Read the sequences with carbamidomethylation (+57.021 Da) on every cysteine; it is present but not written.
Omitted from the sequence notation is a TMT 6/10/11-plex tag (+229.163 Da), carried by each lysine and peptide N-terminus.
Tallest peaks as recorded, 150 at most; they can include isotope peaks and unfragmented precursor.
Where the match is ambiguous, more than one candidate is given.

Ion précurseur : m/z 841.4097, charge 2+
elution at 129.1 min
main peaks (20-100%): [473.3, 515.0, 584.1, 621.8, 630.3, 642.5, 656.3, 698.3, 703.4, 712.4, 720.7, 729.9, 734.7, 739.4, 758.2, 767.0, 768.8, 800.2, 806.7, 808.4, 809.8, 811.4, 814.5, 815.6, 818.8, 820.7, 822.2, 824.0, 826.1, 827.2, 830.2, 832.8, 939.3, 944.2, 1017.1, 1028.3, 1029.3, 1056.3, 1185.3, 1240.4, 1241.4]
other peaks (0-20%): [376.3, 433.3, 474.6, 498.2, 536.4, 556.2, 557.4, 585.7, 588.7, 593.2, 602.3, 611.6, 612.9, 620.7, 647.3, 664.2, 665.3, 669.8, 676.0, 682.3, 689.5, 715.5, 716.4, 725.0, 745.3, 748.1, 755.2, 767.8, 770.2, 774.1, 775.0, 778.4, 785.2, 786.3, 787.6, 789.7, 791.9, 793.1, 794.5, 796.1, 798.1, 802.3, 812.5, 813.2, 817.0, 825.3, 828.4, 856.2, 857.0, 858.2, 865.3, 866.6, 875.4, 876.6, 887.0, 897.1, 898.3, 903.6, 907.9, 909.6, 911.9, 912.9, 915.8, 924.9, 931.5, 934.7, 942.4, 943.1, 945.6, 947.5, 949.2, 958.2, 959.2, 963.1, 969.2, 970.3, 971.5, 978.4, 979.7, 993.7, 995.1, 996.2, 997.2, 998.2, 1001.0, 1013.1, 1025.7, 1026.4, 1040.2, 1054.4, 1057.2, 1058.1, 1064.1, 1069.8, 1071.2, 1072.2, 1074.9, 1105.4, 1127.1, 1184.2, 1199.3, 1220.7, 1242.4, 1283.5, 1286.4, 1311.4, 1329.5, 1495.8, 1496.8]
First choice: YYTQAGGTLGSFGM (confidence 90%)
Formula: C73[13C]4H113N16[15N]O23S
Theoretical neutral mass: 1680.8020 Da
Precursor error: +1.7 ppm
Bond coverage: 6 of 13
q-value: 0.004
Source protein: Gamma-tubulin complex component 4 (TUBGCP4, Q9UGJ1)
Protein positions: 654-667
Species: Homo sapiens
Order not shown by the fragments: Y1-Y2, T3-Q4, G10-M14
Marked peaks:
y5	498.2
b2	556.2
y7	712.4
b4	785.2
y9	826.1
y9 iso1	827.2
b5	856.2
y10	897.1
b7	970.3
b8	1071.2
b11-NH3	1311.4

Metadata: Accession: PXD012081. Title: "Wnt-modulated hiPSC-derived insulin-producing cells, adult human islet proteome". Biological source: Homo sapiens. Experimental condition: run type: fraction series; material: hiPSC-derived pancreatic endocrine cells and adult pancreatic islets (mixed in TMT pool); extract: basic pH reversed-phase peptide fraction. Cleavage enzyme: trypsin. Acquired on Orbitrap Fusion with CID. Fragment masses are of low resolution, good to about 0.5 m/z.